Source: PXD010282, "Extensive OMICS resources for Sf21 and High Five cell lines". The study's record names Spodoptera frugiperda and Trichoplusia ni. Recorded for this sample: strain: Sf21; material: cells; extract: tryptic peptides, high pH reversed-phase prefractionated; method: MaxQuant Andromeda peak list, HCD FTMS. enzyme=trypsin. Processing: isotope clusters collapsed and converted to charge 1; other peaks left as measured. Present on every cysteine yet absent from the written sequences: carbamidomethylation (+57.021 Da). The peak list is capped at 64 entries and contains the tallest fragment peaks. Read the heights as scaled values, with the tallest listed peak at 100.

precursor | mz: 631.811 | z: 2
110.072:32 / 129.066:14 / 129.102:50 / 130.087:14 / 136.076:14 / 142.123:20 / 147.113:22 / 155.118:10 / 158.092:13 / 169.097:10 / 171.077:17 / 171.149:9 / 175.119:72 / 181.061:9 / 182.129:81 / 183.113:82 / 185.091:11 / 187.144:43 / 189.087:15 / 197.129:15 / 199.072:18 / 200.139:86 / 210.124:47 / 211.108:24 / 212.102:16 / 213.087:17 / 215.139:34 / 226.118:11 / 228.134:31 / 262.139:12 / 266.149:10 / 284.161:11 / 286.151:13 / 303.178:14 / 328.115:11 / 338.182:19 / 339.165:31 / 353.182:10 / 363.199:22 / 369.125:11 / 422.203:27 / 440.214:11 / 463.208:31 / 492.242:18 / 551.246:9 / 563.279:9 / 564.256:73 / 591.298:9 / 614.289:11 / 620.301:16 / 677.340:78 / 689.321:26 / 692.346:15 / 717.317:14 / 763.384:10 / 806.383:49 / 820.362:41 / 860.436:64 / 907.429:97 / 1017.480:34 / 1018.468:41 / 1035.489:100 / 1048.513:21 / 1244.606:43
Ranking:
1. QVQTELTCQR [almost certain]
Mods: only the fixed ones
Formula: C50H87N17O19S
Calculated mass: 1261.6085 Da
Intensity explained: 52%
Backbone bonds with an ion: 8 of 9
Order not fixed by the main ion series: Q1-V2
Fragment matches: {"y(1)": 175.119, "y(2)": 303.178, "y(3)": 463.208, "y(4)": 564.256, "y(5)": 677.340, "y(6)": 806.383, "y(7)": 907.429, "y(8)": 1035.489, "b(2)": 228.134, "y(1)-NH3": 158.092, "y(2)-NH3": 286.151, "y(8)-H2O": 1017.480, "y(8)-NH3": 1018.468, "b(2)-H2O": 210.124, "b(2)-NH3": 211.108, "b(3)-H2O": 338.182, "b(3)-NH3": 339.165, "b(4)-NH3": 440.214, "a(2)": 200.139, "int. LT-CO": 187.144, "int. LT-H2O": 197.129, "int. LT": 215.139}